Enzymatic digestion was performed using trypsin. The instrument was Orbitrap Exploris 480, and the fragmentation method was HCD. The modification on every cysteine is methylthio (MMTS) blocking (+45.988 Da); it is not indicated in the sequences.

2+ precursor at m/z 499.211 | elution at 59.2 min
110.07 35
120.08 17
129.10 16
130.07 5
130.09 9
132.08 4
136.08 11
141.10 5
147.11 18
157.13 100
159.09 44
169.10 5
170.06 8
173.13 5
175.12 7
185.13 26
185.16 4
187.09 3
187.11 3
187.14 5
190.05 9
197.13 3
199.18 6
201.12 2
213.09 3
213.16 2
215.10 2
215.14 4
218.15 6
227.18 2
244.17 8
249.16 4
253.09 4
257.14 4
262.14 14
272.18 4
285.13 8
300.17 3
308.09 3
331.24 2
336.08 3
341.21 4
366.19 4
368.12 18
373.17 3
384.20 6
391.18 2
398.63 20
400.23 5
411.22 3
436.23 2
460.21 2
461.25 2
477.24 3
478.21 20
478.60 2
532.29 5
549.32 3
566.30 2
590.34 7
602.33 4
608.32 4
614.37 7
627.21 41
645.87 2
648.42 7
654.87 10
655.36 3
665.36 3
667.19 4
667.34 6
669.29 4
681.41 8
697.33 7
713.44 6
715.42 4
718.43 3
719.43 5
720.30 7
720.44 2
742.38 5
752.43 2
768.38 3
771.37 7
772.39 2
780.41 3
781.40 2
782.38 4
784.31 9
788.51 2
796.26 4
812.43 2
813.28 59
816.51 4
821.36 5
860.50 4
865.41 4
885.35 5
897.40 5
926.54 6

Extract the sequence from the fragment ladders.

With m/z 499.211 and charge 2+, the precursor has a neutral mass of 996.407 Da.

y fragments, read from the C-terminus, starting with one water and one proton (19.018):
y1 147.11: +128.09 = K
y2 262.14: +115.03 = D
y3 391.18: +129.04 = E
y4 478.21: +87.03 = S
y5 627.21: +149.00 = C(+45.99)
Last y ion to MH+: 370.20 = a stretch of undetermined residues

Reading, N- to C-terminus: <370.20>CSEDK (unresolved stretches are given as masses).

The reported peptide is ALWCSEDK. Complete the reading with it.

ALW weighs 370.200, for the gap of 370.20.
The whole peptide comes to 996.404 Da, against 996.407 measured.

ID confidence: confident
Peaks accounted for:
147.11,y1
262.14,y2
391.18,y3
478.21,y4
627.21,y5
185.13,b2
129.10,y1-18
130.09,y1-17
373.17,y3-18
460.21,y4-18
796.26,y6-17
398.63,y6-17(2+)
157.13,a2
272.18,internal-LW-28
300.17,internal-LW
308.09,internal-WC-28
336.08,internal-WC
159.09,immonium W